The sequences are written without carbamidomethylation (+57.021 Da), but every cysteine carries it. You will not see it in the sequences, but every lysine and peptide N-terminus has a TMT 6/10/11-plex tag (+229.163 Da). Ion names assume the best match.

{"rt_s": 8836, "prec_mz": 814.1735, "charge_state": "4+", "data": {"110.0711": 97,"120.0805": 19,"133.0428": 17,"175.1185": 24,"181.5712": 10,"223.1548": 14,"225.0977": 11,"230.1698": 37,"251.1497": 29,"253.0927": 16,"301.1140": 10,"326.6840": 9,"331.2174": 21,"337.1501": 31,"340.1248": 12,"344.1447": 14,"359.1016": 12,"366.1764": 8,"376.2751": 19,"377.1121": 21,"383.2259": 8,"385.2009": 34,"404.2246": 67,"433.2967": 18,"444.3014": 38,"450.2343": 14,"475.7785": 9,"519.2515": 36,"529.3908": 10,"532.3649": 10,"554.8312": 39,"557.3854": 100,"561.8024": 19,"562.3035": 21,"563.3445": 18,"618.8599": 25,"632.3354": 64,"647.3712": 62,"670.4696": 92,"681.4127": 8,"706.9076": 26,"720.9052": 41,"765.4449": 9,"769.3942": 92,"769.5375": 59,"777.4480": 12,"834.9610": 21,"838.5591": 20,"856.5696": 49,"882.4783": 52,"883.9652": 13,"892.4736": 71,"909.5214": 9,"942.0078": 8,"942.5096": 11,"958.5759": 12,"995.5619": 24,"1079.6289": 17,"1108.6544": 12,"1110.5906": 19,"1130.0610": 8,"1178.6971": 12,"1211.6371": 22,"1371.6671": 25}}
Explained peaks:
y(1)	175.1185
y(3)	404.2246
y(4)	519.2515
y(5)	632.3354
y(6)	769.3942
y(6)^2+	385.2009
y(7)	882.4783
y(8)	995.5619
y(9)	1110.5906
y(10)	1211.6371
y(11)	1371.6671
b(1)	331.2174
b(2)	444.3014
b(3)	557.3854
b(4)	670.4696
b(5)	769.5375
b(6)	856.5696
b(8)	1108.6544
b(8)^2+	554.8312
b(9)^2+	618.8599
b(10)^2+	647.3712
b(11)^2+	720.9052
b(12)^2+	777.4480
b(13)^2+	834.9610
b(14)^2+	892.4736
b(15)^2+	942.0078
b(18)^2+	1130.0610
b(6)-18	838.5591
b(14)-17^2+	883.9652
a(3)	529.3908
internal IH-28	223.1548
internal SH	225.0977
internal IH	251.1497
internal HD	253.0927
internal DQG	301.1140
internal SHD	340.1248
internal LDD	344.1447
internal CTD-18	359.1016
internal HLD	366.1764
internal CTD	377.1121
imm H	110.0711
imm F	120.0805
imm C(cam)	133.0428
whole tag	230.1698
b(15)^2+ isotope	942.5096
ID: TLLIVSHDQGFLDDVCTDIIHLDTQR
Posterior probability: 99%
Mods: only the fixed ones; Mass error: -0.1 ppm; Matched intensity: 84%

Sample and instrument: The biological source of the sample is Mus musculus. The digesting enzyme was trypsin. The spectra come from Orbitrap Eclipse, and fragmentation was by HCD.